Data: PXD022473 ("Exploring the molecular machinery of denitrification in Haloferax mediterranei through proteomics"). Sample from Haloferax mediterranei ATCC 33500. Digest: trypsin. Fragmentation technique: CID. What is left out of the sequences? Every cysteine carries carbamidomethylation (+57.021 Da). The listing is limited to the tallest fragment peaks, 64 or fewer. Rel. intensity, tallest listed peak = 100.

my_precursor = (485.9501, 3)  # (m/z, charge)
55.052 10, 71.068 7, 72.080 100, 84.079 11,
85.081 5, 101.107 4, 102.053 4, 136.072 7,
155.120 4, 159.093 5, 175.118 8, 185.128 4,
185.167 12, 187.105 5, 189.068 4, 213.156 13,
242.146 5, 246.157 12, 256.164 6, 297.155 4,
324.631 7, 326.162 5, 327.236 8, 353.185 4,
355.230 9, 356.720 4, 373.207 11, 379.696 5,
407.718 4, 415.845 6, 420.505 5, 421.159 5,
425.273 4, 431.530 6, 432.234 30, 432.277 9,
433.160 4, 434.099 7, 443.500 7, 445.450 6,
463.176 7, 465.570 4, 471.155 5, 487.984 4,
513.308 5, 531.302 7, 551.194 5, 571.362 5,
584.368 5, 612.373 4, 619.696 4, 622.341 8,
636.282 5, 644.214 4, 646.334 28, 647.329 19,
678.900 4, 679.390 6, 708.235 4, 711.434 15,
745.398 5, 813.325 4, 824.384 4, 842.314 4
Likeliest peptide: VLDKGVVVDVWAR
How sure: secure
Alternatives: n/a
Mods: none; Molecular formula: C67H110N18O18; Calculated monoisotopic mass: 1454.8245 Da; Precursor mass error: +2.7 ppm; Explained intensity: 53%; Bonds covered: 9 of 12; Measured neutral mass: 1454.828 Da
Annotation:
72.080 imm. V
84.079 imm. K-NH3
101.107 imm. K
159.093 imm. W
175.118 y1
185.167 a2
213.156 b2
246.157 y2
256.164 int(GVV)
373.207 y6++
432.234 y3
513.308 b5
531.302 y4
612.373 b6
622.341 y11++
646.334 y5
711.434 b7
745.398 y6